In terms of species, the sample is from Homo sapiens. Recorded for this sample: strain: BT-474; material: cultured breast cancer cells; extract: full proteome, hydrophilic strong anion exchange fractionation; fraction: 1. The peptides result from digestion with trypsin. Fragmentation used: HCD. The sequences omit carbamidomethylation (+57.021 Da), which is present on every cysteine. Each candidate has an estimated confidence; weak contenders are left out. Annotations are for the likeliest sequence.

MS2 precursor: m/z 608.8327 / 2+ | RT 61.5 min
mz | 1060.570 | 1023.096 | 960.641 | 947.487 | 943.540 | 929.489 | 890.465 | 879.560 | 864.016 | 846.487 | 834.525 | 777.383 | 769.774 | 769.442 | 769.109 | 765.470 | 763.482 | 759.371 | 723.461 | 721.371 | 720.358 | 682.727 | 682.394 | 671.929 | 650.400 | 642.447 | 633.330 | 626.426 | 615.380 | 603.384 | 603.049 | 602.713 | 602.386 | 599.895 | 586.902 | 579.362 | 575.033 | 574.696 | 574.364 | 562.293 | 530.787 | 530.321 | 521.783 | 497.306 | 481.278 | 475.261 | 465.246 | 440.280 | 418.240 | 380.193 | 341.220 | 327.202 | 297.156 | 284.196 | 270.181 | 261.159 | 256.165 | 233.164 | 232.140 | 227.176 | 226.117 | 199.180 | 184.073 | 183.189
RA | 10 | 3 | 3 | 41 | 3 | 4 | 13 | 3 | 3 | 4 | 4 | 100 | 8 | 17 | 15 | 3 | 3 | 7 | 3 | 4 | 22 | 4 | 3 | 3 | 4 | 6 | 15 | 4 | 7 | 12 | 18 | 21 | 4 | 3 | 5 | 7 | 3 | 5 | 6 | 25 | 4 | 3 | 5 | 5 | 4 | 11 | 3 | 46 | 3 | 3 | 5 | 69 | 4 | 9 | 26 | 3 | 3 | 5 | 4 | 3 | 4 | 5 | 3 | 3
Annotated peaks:
  232.140 y2+
  270.181 b2+
  284.196 int. LGL
  327.202 b3+
  341.220 int. LGLG
  380.193 y9-H2O++
  418.240 y4+
  465.246 y11-H2O++
  475.261 y5+
  497.306 b5+
  521.783 y12-H2O++
  530.787 y12++
  562.293 y6+
  633.330 y7+
  720.358 y8+
  759.371 y9-H2O+
  777.383 y9+
  890.465 y10+
  947.487 y11+
  1060.570 y12+
Best match: [Carbamyl]-LLGLGSASGSVGR
Match confidence: 99%
Modified residues: carbamylation on the N-terminus
Molecular formula: C50H89N17O18
Error: -5.2 ppm
Bonds covered: 10 of 12
From protein: Multiple myeloma tumor-associated protein 2 (MMTAG2, Q9BU76)
Protein's organism: Homo sapiens
Observed mass: 1215.651 Da
Residues whose order the peaks leave open: S10-V11, G12-R13